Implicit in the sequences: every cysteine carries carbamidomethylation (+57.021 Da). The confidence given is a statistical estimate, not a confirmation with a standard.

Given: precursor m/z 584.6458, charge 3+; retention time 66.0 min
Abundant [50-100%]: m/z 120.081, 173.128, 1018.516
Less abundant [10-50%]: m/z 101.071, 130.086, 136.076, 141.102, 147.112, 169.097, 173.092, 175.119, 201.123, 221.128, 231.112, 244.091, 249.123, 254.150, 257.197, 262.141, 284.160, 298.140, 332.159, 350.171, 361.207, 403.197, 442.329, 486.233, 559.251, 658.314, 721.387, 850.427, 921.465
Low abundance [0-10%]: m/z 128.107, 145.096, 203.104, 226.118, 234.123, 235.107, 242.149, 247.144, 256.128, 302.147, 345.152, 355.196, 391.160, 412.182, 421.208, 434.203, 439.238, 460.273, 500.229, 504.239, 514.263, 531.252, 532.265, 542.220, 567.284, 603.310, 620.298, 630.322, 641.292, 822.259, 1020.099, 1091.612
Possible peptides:
1. TVTFTAIPAENFVVDK (confidence 99%)
Mods: none; Theoretical neutral mass: 1750.9142 Da; Precursor error: +0.8 ppm; Explained intensity: 73%; From protein: BIG2 domain-containing protein (HMPREF9195_01118, A0AA87TEW6); Residues: 163-178; Residues whose order the peaks leave open: T1-V2, T3-I7, N11-F12
Assigned peaks: immonium F = 120.081, y1-NH3 = 130.086, PA-CO internal = 141.102, TA-CO internal = 145.096, y1 = 147.112, PA internal = 169.097, TA internal = 173.092, a2 = 173.128, b2 = 201.123, TF-CO internal = 221.128, TF-H2O internal = 231.112, EN internal = 244.091, FV internal = 247.144, TF internal = 249.123, y2 = 262.141, b3-H2O = 284.160, PAE internal = 298.140, TFT-H2O internal = 332.159, TFT internal = 350.171, y3 = 361.207, ENF internal = 391.160, PAEN internal = 412.182, TFTA internal = 421.208, y4 = 460.273, PAENF internal = 559.251, b6-H2O = 603.310, PAENFV internal = 658.314, y6 = 721.387, y7 = 850.427, y8 = 921.465, y9 = 1018.516

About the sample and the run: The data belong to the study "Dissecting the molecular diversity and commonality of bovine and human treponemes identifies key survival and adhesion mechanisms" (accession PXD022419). Conditions of this sample: material: cell pellet. The protease used was trypsin. What were the spectra measured on? Q Exactive.